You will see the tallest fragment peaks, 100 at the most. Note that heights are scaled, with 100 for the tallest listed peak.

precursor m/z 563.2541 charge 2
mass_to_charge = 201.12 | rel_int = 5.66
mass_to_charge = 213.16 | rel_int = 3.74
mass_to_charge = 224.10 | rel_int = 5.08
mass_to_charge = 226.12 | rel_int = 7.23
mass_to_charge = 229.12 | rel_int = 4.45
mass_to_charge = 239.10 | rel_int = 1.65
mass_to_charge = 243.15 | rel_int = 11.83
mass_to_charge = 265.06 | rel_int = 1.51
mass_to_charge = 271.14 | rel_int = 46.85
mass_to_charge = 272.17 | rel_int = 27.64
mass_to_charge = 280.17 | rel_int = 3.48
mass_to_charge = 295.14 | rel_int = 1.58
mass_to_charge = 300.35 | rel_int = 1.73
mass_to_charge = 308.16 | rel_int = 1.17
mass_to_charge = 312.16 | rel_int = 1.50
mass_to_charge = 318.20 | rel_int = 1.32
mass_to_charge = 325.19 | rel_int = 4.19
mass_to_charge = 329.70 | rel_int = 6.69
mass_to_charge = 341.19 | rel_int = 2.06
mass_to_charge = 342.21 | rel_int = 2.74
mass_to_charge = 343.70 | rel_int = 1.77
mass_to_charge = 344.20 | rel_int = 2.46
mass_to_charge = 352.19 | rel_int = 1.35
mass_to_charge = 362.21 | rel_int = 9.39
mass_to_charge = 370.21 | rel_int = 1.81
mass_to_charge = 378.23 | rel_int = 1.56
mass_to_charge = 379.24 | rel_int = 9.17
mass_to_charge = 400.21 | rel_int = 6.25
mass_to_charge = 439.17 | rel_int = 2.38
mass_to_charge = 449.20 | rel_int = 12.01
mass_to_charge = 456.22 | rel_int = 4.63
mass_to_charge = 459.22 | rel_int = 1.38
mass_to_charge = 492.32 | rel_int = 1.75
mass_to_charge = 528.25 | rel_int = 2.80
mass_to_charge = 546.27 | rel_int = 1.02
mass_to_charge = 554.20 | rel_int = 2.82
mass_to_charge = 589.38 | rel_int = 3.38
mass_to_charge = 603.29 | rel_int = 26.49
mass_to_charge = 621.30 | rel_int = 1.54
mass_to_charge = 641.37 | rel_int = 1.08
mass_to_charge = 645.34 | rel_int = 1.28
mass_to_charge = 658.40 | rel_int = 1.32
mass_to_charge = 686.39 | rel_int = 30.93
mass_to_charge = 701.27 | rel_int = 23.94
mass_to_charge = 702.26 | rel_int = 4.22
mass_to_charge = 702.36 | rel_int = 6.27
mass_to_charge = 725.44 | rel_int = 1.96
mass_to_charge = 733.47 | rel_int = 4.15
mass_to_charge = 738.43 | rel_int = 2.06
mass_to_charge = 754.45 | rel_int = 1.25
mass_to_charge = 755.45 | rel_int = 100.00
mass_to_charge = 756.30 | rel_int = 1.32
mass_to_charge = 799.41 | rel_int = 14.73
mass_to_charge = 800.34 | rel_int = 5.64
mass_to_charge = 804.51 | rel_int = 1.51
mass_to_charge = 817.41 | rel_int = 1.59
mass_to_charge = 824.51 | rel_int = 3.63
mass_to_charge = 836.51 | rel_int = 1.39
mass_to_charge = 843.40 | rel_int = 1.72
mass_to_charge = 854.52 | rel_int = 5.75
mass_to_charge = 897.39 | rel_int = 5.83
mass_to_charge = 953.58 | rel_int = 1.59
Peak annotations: {"272.17": "y2+", "439.17": "y3+", "554.20": "y4+", "701.27": "y5+", "800.34": "y6+", "897.39": "y7+", "449.20": "y7++", "229.12": "b2+", "341.19": "y3-H3PO4+", "456.22": "y4-H3PO4+", "603.29": "y5-H3PO4+", "702.36": "y6-H3PO4+", "799.41": "y7-H3PO4+", "400.21": "y7-H3PO4++", "308.16": "b3-H2O+", "201.12": "a2+", "312.16": "int(DPV)", "344.20": "int(PVF)", "459.22": "int(DPVF)"}
What it could be:
  LDPVFDS[Phospho]PR (confidence 99%)
PTMs: phosphorylation on S7 | Molecular formula: C47H73N12O18P | Monoisotopic mass: 1124.4903 Da | Error: +2.9 ppm | Explained intensity: 34% | Cleavages seen: 6 of 8 | Source protein: SUN domain-containing protein 1 (SUN1, O94901) | Species: Homo sapiens | Measured neutral mass: 1124.494 Da | Stretches of unproven order: L1-D2, P8-R9

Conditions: The sample was taken from Homo sapiens. Peptides were produced with trypsin as the protease. MS instrument: Q Exactive HF-X | fragmentation: HCD.